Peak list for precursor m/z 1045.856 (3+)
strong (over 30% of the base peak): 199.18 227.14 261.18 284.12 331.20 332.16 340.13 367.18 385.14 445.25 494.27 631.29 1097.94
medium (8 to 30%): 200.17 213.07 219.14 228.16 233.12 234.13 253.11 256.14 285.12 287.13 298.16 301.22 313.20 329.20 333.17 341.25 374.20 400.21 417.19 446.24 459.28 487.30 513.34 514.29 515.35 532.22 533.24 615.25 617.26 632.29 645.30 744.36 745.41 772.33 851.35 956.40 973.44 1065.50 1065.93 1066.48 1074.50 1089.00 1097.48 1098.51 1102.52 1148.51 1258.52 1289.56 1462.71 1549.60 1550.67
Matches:
1. LLLFAPDATPWTM[Oxidation]ISSSWEQTIHYPSK | 99%
Chemical formula: C146H215N33O42S
Theoretical neutral mass: 3134.5423 Da
Bond coverage: 15 of 26
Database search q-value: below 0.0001
Protein's organism: Trichodesmium erythraeum
Observed mass: 3134.546 Da
Order not fixed by the main ion series: P6-A8, P10-I14, S16-W18, Q20-T21, S26-K27
Annotation: 234.13 [y2], 331.20 [y3], 494.27 [y4], 631.29 [y5], 744.36 [y6], 973.44 [y8], 1102.52 [y9], 1462.71 [y12], 1549.60 [y13], 1097.94 [y18^2], 1148.51 [y19^2], 1289.56 [y22^2], 227.14 [b2], 340.13 [b3], 487.30 [b4], 313.20 [y3-H2O], 199.18 [a2], 459.28 [a4], 956.40 [y16^2 or y8-NH3], 632.29 [y5 13C], 1550.67 [y13 13C]

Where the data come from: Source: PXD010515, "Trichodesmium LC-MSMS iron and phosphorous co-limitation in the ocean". The biological material was derived from Trichodesmium erythraeum IMS101. The sample: strain: IMS101. The digestion used trypsin. Source instrument: Orbitrap Fusion. Fragment m/z values are accurate only to about 0.5.